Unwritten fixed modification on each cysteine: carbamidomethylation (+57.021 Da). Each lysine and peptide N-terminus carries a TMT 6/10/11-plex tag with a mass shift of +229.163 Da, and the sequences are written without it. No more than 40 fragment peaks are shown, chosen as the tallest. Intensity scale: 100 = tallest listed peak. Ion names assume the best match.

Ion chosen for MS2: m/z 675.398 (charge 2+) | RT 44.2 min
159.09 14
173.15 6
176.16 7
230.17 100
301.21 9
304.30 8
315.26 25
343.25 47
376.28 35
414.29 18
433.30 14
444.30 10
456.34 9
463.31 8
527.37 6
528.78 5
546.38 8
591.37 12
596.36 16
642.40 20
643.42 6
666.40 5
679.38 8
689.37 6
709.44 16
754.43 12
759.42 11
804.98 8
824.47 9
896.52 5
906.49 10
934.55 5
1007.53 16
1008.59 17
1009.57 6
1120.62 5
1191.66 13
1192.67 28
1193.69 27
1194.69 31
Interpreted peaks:
mz,ion
376.28,y1
433.30,y2
596.36,y3
759.42,y4
906.49,y5
1007.53,y6
343.25,b1
444.30,b2
591.37,b3
754.43,b4
315.26,a1
666.40,parent-18^2
230.17,cleaved tag
Proposed sequence: LTFYYGK
Estimated confidence: 99%
Mods: only the fixed ones
Molecular formula: C61[13C]8H102N10[15N]2O15
Intensity explained: 50%
Neutral mass: 1348.781 Da
Residues the ladder does not order: none
Probable co-eluting peptide: LALDYGIK/2 at m/z 675.93, with b2 414.29, b3 527.37, y3 546.38, b4 642.40, y4 709.44, y5 824.47, y7 1008.59

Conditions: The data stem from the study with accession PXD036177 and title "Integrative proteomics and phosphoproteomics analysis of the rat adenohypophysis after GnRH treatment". The sample was sourced from Rattus norvegicus. Recorded for this sample: material: adenohypophysis; multiplexed conditions: negative control and GnRH (gonadorelin) treated. Enzyme: trypsin. Run on Q Exactive HF, fragmented with HCD.